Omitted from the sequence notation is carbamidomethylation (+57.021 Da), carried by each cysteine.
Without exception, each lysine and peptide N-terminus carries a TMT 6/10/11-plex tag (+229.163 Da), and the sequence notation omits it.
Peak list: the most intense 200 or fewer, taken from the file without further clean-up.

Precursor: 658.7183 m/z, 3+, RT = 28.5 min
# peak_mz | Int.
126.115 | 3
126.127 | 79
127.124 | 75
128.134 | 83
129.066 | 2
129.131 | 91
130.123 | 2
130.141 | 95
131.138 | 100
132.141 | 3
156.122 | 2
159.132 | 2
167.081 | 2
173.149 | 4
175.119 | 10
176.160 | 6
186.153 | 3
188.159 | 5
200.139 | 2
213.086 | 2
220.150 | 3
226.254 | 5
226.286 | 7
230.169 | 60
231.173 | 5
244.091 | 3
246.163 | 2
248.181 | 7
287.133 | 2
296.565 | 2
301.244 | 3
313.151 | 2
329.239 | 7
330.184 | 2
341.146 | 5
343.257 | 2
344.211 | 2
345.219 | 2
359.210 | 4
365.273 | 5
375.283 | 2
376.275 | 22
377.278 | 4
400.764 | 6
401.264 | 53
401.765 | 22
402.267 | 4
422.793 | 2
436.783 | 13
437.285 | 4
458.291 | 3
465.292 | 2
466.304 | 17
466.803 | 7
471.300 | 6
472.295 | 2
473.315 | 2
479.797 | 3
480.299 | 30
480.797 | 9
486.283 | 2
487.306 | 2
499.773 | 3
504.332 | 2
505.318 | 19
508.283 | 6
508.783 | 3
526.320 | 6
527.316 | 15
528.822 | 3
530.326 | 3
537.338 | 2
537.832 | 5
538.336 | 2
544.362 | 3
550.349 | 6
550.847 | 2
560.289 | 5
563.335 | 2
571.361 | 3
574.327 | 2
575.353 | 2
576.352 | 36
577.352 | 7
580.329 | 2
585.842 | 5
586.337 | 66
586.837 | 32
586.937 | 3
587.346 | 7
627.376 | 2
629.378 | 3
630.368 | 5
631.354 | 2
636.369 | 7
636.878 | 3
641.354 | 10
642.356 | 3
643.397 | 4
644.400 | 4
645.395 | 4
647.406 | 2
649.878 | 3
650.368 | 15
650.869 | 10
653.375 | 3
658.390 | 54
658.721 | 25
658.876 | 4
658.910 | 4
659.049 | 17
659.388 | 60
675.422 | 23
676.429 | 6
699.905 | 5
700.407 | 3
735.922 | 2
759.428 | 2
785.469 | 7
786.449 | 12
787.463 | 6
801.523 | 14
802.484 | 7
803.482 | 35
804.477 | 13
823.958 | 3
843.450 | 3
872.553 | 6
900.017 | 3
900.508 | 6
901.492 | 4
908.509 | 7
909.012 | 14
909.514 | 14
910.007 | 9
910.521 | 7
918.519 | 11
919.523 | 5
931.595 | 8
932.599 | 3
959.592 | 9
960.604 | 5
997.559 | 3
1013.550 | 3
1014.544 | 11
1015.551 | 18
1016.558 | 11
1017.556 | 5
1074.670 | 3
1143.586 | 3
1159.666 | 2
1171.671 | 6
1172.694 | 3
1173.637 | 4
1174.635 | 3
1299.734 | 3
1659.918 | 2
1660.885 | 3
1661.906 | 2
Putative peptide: VKDASPN[+0.9840]QVAEK (confidence 99%)
Modifications: deamidation on N7
Molecular formula: C78[13C]12H151N18[15N]3O27
Protein: ER membrane protein complex subunit 8 (EMC8, O43402)
Species: Homo sapiens
Precursor neutral mass: 1973.133 Da
Residues whose order the peaks leave open: K2-D3
Fragment ions: 126.115: tag reporter, 126.127: tag reporter, 127.124: tag reporter, 128.134: tag reporter, 129.131: tag reporter, 130.141: tag reporter, 131.138: tag reporter, 132.141: tag reporter M+1, 213.086: internal PN[+0.9840], 230.169: tag ion, 231.173: tag ion M+1, 244.091: internal N[+0.9840]Q, 301.244: a1, 329.239: b1, 341.146: internal PN[+0.9840]Q, 376.275: y1, 377.278: y1 M+1, 401.264: b3++, 401.765: b3++ M+1, 402.267: b3++ M+2, 436.783: b4++, 437.285: b4++ M+1, 480.299: b5++, 480.797: b5++ M+1, 487.306: y2-H2O, 499.773: y7-NH3++, 505.318: y2, 508.283: y7++, 508.783: y7++ M+1, 528.822: b6++, 576.352: y3, 577.352: y3 M+1, 586.337: b7++, 586.837: b7++ M+1, 641.354: b8-H2O++, 650.368: b8++, 650.869: b8++ M+1, 658.721: parent+++, 659.049: parent+++ M+1, 675.422: y4, 676.429: y4 M+1, 699.905: b9++, 700.407: b9++ M+1, 785.469: y5-H2O, 786.449: y5-NH3, 801.523: b3, 803.482: y5, 872.553: b4, 900.508: y6-H2O, 901.492: y6-NH3, 931.595: a5, 932.599: a5 M+1, 959.592: b5, 997.559: y7-H2O, 1015.551: y7, 1016.558: y7 M+1, 1017.556: y7 M+2, 1171.671: b7, 1173.637: y9, 1174.635: y9 M+1, 1299.734: b8

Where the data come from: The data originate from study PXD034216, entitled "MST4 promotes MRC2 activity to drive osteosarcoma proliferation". Source organism: Homo sapiens. Proteolysis was carried out with trypsin. The instrument was Orbitrap Fusion, and the fragmentation method was HCD.